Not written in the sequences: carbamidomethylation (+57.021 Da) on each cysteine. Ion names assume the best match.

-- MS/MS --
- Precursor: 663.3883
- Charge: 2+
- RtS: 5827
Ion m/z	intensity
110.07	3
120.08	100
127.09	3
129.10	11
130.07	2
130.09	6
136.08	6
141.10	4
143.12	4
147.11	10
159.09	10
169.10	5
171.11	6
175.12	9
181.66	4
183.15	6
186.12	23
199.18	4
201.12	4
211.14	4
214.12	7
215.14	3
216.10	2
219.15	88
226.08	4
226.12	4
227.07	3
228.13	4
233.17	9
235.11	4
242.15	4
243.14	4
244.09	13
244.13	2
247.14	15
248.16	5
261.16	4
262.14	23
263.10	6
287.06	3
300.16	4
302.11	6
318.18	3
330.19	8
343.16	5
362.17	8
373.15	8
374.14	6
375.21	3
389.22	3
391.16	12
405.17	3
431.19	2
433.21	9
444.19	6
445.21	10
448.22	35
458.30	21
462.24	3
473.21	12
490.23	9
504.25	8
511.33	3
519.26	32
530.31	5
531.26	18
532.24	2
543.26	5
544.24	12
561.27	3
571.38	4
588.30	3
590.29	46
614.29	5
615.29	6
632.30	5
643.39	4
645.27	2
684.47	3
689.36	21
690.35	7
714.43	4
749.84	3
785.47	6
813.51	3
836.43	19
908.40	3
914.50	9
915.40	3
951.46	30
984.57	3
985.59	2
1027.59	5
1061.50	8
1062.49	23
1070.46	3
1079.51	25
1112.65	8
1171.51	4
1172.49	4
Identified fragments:
* 147.11 = y(1) +K
* 248.16 = y(2) +T
* 458.30 = y(4) +PI
* 571.38 = y(5) +L
* 684.47 = y(6) +L
* 813.51 = y(7) +E
* 1112.65 = y(10) +GEI
* 214.12 = b(2) +NV
* 129.10 = y(1)-H2O
* 130.09 = y(1)-NH3
* 186.12 = a(2)
Proposed peptide: NVGEIELLPITK (probable, 90%)
Mods: none
Calculated mass: 1324.7602 Da
Explained intensity: 10%
Cleavages seen: 7 of 11
Protein match: Pyridoxal phosphate homeostasis protein (Rv2148c, P9WFQ7)
Position in protein: 36-47
Apparently also in the isolation window: FVQDFVAAWDK/2 at m/z 663.33, with b(2) 247.14, y(2) 262.14, b(3) 375.21, y(3) 448.22, b(4) 490.23, y(4) 519.26, y(5) 590.29, y(6) 689.36, y(7) 836.43, y(8) 951.46, y(9) 1079.51

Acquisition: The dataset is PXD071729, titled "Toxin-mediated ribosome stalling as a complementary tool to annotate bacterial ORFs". Taxonomy: Mycobacterium tuberculosis H37Rv. The protease used was trypsin. Instrument of acquisition: Orbitrap Eclipse.